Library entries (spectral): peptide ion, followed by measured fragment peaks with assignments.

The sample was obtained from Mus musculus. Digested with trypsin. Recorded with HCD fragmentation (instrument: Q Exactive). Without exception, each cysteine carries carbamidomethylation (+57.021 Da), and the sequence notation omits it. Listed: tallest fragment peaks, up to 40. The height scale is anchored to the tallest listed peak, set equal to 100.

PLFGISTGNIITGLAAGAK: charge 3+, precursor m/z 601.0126
* 129.1026 -> 10 y1-H2O
* 130.0866 -> 3 y1-NH3
* 143.1182 -> 3
* 145.0978 -> 4
* 147.1129 -> 11 y1
* 159.0924 -> 10
* 170.0600 -> 3
* 183.1492 -> 11 a2
* 187.1447 -> 4
* 201.1239 -> 3 y2-NH3
* 211.1450 -> 11 b2
* 275.1714 -> 13 y3
* 346.2101 -> 10 y4
* 360.1537 -> 3 int. STGN
* 415.2352 -> 9 b4
* 417.2480 -> 11 y5
* 500.7779 -> 4
* 528.3224 -> 16 b5
* 530.3307 -> 8 y6
* 555.3351 -> 7
* 587.3518 -> 39 y7
* 615.3513 -> 7 b6
* 688.4001 -> 100 y8
* 692.3726 -> 8
* 706.3610 -> 6
* 707.3835 -> 7
* 801.4862 -> 43 y9
* 805.4526 -> 6
* 814.4396 -> 7
* 851.4378 -> 3
* 859.4689 -> 6 a9
* 863.9477 -> 3
* 869.4478 -> 6 b9-H2O
* 870.4431 -> 10 b9-NH3
* 876.4631 -> 4
* 887.4628 -> 34 b9
* 898.9626 -> 3
* 956.0173 -> 3
* 983.5198 -> 3 b10-NH3
* 1000.5469 -> 26 b10
Confidence in the match: secure

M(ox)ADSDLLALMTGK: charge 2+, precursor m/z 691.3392
* 102.0556 -> 11
* 110.0719 -> 45
* 120.0813 -> 63
* 127.0871 -> 29
* 129.1025 -> 42 y1-H2O
* 130.0866 -> 23 y1-NH3
* 136.0760 -> 58
* 147.1128 -> 33 y1
* 155.0817 -> 21 b2-CH4SO
* 159.0919 -> 40
* 183.1494 -> 15
* 191.0851 -> 100 a2
* 204.1347 -> 42 y2
* 219.0803 -> 72 b2
* 250.1191 -> 47
* 258.1605 -> 13
* 270.1090 -> 14 b3-CH4SO
* 278.1137 -> 14
* 305.1824 -> 55 y3
* 334.1074 -> 29 b3
* 436.2229 -> 56 y4
* 464.1956 -> 23
* 504.3184 -> 17
* 536.1654 -> 14 b5
* 549.3073 -> 33 y5
* 556.8044 -> 13
* 620.3458 -> 71 y6
* 659.3410 -> 57 precursor-CH4SO^2
* 682.8317 -> 13 precursor-NH3^2
* 733.4300 -> 56 y7
* 739.4258 -> 14
* 846.5128 -> 24 y8
* 902.4534 -> 18
* 961.5477 -> 25 y9
* 962.5329 -> 14
* 1048.5719 -> 50 y10
* 1112.5851 -> 18
* 1163.6005 -> 63 y11
* 1234.6182 -> 14
* 1244.6095 -> 16
Confidence in the match: secure